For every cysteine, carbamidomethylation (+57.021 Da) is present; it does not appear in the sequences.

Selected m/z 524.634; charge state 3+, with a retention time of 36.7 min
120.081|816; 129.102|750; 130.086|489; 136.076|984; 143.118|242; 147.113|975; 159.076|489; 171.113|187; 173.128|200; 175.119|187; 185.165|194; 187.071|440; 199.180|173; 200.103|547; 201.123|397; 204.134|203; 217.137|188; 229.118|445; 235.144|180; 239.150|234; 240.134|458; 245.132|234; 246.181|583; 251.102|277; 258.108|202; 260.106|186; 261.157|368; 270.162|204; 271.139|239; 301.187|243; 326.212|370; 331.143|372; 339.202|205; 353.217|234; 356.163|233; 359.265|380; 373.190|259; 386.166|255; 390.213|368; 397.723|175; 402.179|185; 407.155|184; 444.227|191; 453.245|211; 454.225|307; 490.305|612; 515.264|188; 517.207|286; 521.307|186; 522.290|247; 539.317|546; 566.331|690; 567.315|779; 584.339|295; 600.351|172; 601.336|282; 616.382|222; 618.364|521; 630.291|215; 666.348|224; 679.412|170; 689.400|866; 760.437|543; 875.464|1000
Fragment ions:
* 120.081 = b2-H2O^2+
* 129.102 = y1-H2O
* 130.086 = y1-NH3
* 147.113 = y1
* 159.076 = int DA-CO
* 187.071 = int DA
* 200.103 = int AQ
* 201.123 = int DL-CO
* 217.137 = int ML-CO
* 229.118 = int DL
* 239.150 = b2-H2O
* 240.134 = b2-NH3
* 245.132 = int ML
* 246.181 = y2
* 258.108 = int DAA
* 260.106 = int QM
* 271.139 = int AAQ
* 331.143 = int AQM
* 339.202 = b3-NH3
* 359.265 = y3
* 373.190 = int QML
* 386.166 = int DAAQ
* 397.723 = b7-H2O^2+
* 402.179 = int AAQM
* 444.227 = int AQML
* 453.245 = b4-H2O
* 454.225 = b4-NH3
* 490.305 = y4
* 566.331 = b5-H2O
* 567.315 = b5-NH3
* 584.339 = b5
* 601.336 = y5-NH3
* 618.364 = y5
* 679.412 = b6-H2O
* 689.400 = y6
* 760.437 = y7
* 875.464 = y8
Sequences that fit:
- QKVDLLDAAQMLVK (confidence 0.99)
Modified residues: none
Elemental formula: C69H122N18O21S
Explained intensity: 69%
Observed mass: 1570.880 Da

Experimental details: Proteolytic enzyme: trypsin. Instrument used: Q Exactive. Fragmentation used: HCD.